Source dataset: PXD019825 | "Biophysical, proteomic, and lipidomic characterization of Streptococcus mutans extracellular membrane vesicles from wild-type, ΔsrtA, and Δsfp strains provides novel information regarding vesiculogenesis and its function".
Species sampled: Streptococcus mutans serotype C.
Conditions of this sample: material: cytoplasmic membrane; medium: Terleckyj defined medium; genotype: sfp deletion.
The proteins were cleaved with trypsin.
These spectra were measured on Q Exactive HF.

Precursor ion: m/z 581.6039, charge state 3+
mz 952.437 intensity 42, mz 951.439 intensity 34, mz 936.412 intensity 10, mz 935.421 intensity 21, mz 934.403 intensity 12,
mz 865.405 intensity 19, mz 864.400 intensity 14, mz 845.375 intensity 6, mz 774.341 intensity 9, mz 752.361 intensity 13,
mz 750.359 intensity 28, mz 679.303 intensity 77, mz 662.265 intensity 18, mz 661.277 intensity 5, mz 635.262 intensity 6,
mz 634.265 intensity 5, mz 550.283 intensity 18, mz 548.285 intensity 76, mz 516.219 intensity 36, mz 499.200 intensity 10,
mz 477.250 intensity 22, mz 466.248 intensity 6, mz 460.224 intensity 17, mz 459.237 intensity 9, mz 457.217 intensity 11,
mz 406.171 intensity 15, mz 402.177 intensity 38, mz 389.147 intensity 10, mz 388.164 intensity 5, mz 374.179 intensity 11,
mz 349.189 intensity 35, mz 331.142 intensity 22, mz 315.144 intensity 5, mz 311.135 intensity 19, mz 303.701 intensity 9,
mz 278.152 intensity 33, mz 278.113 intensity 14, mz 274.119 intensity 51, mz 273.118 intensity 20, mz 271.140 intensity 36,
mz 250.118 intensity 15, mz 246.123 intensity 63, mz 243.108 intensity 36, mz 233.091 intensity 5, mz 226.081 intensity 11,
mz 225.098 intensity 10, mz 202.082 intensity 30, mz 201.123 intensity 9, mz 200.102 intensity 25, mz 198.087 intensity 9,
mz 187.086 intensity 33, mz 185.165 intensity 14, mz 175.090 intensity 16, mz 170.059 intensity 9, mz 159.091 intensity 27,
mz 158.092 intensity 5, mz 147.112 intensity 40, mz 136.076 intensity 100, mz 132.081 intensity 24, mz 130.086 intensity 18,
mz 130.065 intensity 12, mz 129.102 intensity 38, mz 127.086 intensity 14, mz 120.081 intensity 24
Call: SWQNYISNAMAQAMK - 99%
Chemical formula: C75H115N21O23S2; From protein: Dextranase (dexA, Q54443); Protein's organism: Streptococcus mutans; Order not fixed by the main ion series: S1-W2, Y5-I6, A9-M10
Labelled peaks:
129.10  y1-18
130.09  y1-17
136.08  immonium Y
147.11  y1
159.09  immonium W
200.10  internal-AQ
201.12  internal-IS
202.08  internal-SN
243.11  internal-QN
246.12  a2
250.12  internal-NY-28
271.14  internal-AQA
273.12  internal-SNA
274.12  b2
278.11  internal-NY
278.15  y2
315.14  internal-WQ
331.14  internal-MAQ
349.19  y3
374.18  a3
388.16  internal-NAMA
402.18  b3
406.17  internal-QNY
459.24  y4-18
460.22  y4-17
477.25  y4
499.20  b4-17
516.22  b4
548.29  y5
661.28  b5-18
662.27  b5-17
750.36  y7
864.40  y8
934.40  y9-17
951.44  y9